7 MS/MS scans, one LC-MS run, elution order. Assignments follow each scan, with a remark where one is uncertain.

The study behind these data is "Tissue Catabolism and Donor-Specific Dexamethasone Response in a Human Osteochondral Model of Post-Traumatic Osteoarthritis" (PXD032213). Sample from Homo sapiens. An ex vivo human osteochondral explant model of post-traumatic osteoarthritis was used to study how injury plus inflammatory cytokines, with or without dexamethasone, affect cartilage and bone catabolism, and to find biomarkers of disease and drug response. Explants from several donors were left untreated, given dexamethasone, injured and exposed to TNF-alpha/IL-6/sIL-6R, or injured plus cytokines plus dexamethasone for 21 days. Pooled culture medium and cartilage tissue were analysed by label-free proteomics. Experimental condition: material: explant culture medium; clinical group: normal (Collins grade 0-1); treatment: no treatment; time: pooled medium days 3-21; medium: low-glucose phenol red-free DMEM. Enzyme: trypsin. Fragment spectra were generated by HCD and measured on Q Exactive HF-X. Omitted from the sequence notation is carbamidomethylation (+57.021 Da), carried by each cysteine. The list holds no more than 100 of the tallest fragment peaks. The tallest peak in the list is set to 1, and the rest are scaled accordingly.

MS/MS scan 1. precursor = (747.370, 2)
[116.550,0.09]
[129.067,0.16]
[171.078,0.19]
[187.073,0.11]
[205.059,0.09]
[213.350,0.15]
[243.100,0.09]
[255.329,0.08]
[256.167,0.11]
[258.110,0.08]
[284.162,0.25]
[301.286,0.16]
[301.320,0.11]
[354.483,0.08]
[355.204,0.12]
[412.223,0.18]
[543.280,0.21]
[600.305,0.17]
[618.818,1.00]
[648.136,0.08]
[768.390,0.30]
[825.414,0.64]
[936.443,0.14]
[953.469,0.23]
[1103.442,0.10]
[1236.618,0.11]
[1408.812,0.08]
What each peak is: {"129.067": "b2", "171.078": "internal P[+15.9949]G", "187.073": "internal GE", "243.100": "internal EP[+15.9949]", "258.110": "b3", "284.162": "internal P[+15.9949]GL", "412.223": "internal P[+15.9949]GLQ", "543.280": "y5", "600.305": "y6", "618.818": "y13^2+", "768.390": "y8", "825.414": "y9", "936.443": "y10-NH3", "953.469": "y10", "1236.618": "y13"}
Match: AGEP[+15.9949]GLQGPAGPP[+15.9949]GEK
Confidence: 35%
Close rivals: none in contention

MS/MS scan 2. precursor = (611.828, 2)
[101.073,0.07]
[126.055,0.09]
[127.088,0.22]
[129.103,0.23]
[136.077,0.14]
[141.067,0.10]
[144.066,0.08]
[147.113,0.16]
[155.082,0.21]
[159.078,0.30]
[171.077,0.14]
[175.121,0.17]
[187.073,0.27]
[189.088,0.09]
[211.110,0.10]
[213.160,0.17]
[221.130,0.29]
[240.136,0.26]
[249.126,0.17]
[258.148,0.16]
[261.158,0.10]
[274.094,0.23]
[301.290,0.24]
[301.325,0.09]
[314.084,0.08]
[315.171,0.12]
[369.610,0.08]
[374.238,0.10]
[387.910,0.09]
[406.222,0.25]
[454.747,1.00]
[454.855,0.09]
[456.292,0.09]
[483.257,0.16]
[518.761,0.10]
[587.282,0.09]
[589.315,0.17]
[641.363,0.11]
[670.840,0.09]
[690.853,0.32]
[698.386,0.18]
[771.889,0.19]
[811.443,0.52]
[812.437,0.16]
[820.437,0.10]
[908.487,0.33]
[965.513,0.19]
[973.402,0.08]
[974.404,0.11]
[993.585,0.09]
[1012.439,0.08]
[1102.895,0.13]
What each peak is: {"129.103": "y1-H2O", "147.113": "y1", "240.136": "b3-H2O", "258.148": "b3", "261.158": "y3", "315.171": "b4", "374.238": "y4", "406.222": "y9^2+", "454.747": "y10^2+", "483.257": "y11^2+", "641.363": "y7", "698.386": "y8", "811.443": "y9", "908.487": "y10", "965.513": "y11"}
Match: GSLGPP[+15.9949]GPP[+15.9949]GLGGK
Confidence: 70%
Close rivals: none in contention

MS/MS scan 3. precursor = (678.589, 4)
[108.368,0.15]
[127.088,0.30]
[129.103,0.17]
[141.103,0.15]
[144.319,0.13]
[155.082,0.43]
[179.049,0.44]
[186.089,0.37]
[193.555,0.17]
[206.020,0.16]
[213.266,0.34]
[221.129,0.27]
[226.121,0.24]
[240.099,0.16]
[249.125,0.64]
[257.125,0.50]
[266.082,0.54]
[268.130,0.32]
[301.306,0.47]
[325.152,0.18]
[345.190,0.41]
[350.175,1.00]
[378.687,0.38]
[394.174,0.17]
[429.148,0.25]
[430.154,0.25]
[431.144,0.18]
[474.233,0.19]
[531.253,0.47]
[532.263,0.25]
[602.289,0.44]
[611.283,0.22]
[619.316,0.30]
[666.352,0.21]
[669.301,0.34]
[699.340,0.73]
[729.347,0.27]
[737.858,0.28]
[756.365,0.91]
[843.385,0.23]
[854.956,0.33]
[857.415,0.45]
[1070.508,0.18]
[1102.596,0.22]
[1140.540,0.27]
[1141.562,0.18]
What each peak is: {"127.088": "internal PG-CO", "155.082": "internal PG", "186.089": "b2", "226.121": "internal GAP", "240.099": "b3-NH3", "257.125": "b3", "268.130": "internal GPP[+15.9949]", "325.152": "internal GPP[+15.9949]G", "345.190": "y3", "350.175": "y7^2+", "378.687": "y8^2+", "394.174": "b5-NH3", "474.233": "y4", "531.253": "y5", "602.289": "y6", "611.283": "b14^2+", "619.316": "y13^2+", "699.340": "y7", "729.347": "b17-NH3^2+", "737.858": "b17^2+", "756.365": "y8", "857.415": "y9"}
Match: QGAPGASGDRGPP[+15.9949]GPVGPP[+15.9949]GLTGPAGEP[+15.9949]GR
Confidence: 30%
Close rivals: QGAP[+15.9949]GASGDRGPPGPVGPP[+15.9949]GLTGPAGEP[+15.9949]GR (5%)
Localization is not certain.

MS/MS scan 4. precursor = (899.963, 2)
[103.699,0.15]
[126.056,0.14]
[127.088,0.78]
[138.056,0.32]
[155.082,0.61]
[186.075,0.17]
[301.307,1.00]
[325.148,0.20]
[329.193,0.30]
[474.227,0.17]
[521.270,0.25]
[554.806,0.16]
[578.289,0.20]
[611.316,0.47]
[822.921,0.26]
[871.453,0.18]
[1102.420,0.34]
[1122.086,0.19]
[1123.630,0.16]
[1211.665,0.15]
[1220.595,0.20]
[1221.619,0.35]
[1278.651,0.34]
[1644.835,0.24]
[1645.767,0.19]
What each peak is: {"127.088": "a2", "155.082": "b2", "325.148": "b4", "329.193": "y3", "521.270": "b6", "578.289": "b7", "611.316": "y13^2+", "822.921": "y18^2+", "871.453": "y19^2+", "1221.619": "y13", "1278.651": "y14", "1644.835": "y18"}
Match: GPP[+15.9949]GPVGPP[+15.9949]GLTGPAGEPGR
Confidence: 35%
Close rivals: none in contention

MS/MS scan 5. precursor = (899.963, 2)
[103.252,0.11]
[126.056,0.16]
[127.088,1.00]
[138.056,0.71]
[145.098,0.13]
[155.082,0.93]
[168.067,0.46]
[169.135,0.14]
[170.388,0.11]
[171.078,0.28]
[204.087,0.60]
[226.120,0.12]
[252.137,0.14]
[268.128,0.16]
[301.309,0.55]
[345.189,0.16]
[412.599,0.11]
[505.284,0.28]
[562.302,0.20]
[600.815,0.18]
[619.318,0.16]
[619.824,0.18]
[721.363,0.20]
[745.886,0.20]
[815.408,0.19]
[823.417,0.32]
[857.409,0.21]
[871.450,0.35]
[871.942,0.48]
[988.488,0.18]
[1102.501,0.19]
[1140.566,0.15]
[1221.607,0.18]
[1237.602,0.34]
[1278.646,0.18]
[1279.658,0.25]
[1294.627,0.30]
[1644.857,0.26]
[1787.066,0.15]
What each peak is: {"127.088": "a2", "155.082": "b2", "171.078": "internal P[+15.9949]G", "226.120": "internal GPA", "252.137": "b3", "268.128": "internal GPP[+15.9949]", "345.189": "y3", "505.284": "b6", "562.302": "b7", "619.318": "y13^2+", "619.824": "y13^2+ M+1", "745.886": "y16^2+", "857.409": "y9", "871.450": "y19^2+", "1140.566": "y12", "1237.602": "y13", "1294.627": "y14", "1644.857": "y18"}
Match: GPPGPVGPP[+15.9949]GLTGPAGEP[+15.9949]GR
Confidence: 40%
Close rivals: none in contention

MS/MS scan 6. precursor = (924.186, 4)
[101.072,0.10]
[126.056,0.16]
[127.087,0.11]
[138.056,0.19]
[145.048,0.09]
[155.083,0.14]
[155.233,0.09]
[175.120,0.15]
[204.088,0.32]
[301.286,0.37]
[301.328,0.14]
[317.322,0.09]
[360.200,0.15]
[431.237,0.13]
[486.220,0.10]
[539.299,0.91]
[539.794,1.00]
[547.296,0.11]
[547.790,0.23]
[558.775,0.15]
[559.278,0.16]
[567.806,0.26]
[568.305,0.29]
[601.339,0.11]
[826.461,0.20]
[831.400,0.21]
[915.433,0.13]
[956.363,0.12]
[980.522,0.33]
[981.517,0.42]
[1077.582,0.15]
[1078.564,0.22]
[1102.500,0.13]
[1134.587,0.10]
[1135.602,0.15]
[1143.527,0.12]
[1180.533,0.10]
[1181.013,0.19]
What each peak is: {"101.072": "a2", "175.120": "y1", "360.200": "y3", "431.237": "y4", "539.299": "y11^2+", "567.806": "y12^2+", "568.305": "y12^2+ M+1", "601.339": "y6", "826.461": "y8", "831.400": "b18^2+", "980.522": "y10", "1077.582": "y11", "1134.587": "y12", "1143.527": "b13-H2O", "1180.533": "b26^2+"}
Match: AGEP[+15.9949]GLQGPAGPP[+15.9949]GEKGEP[+15.9949]GDDGPSGAEGPPGPQGLAGQR
Confidence: 25%
Close rivals: none in contention

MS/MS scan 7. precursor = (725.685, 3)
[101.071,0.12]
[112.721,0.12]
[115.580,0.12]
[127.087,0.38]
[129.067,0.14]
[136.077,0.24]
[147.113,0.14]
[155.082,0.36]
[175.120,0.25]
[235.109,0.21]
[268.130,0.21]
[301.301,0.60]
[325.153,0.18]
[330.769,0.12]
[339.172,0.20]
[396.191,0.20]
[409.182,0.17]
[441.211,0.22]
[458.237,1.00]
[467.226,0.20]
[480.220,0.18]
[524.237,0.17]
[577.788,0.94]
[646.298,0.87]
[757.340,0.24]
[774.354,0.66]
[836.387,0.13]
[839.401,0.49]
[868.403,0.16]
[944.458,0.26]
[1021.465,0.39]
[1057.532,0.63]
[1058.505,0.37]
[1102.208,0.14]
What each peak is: {"101.071": "a2", "127.087": "internal GP-CO", "129.067": "b2", "155.082": "internal GP", "175.120": "y1", "268.130": "internal GPP[+15.9949]", "325.153": "internal GPP[+15.9949]G", "396.191": "internal QGPP[+15.9949]", "441.211": "b6", "458.237": "y4", "467.226": "internal PP[+15.9949]GAQ", "480.220": "b7-H2O", "577.788": "y11^2+", "646.298": "y6", "757.340": "y7-NH3", "774.354": "y7", "836.387": "b11", "839.401": "y17^2+", "944.458": "y9", "1021.465": "b13"}
Match: GASGPAGPP[+15.9949]GAQGPP[+15.9949]GLQGMPGER
Confidence: 35%
Close rivals: none in contention